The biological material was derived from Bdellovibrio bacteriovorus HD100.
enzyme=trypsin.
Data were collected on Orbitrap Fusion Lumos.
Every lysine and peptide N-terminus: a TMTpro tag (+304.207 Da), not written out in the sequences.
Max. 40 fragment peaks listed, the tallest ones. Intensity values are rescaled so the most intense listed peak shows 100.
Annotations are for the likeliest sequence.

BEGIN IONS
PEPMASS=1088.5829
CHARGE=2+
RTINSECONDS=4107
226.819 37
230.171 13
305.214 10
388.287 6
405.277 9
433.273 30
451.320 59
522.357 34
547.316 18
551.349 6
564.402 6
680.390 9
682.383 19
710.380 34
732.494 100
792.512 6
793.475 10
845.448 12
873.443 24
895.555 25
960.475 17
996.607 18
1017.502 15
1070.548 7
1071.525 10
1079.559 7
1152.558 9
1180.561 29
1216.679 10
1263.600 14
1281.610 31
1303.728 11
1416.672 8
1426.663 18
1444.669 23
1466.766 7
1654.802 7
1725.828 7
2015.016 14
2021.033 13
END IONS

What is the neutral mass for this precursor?
It is 2175.151 Da, since (m/z − 1.00728) × 2 gives that value.

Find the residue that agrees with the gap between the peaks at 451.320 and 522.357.
The residue mass of alanine (A) is 71.037, which matches the gap of 71.037.

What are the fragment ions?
{"y1 +K": 451.320, "y2 +A": 522.357, "y4 +PL": 732.494, "y5 +Y": 895.555, "y6 +T": 996.607, "y8 +GY": 1216.679, "y9 +S": 1303.728, "b1 +Q": 433.273, "b2 +N": 547.316, "b3 +Y": 710.380, "b4 +Y": 873.443, "b5 +S": 960.475, "b6 +G": 1017.502, "b7 +Y": 1180.561, "b8 +T": 1281.610, "b9 +Y": 1444.669, "b11 +PL": 1654.802, "b12 +A": 1725.828, "b8-H2O": 1263.600, "b9-H2O": 1426.663, "a1": 405.277, "a3": 682.383, "a4": 845.448, "a7": 1152.558, "a9": 1416.672, "tag ion": 305.214}

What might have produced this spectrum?
QNYYSGYTYPLAK
Certainty: confident, 99%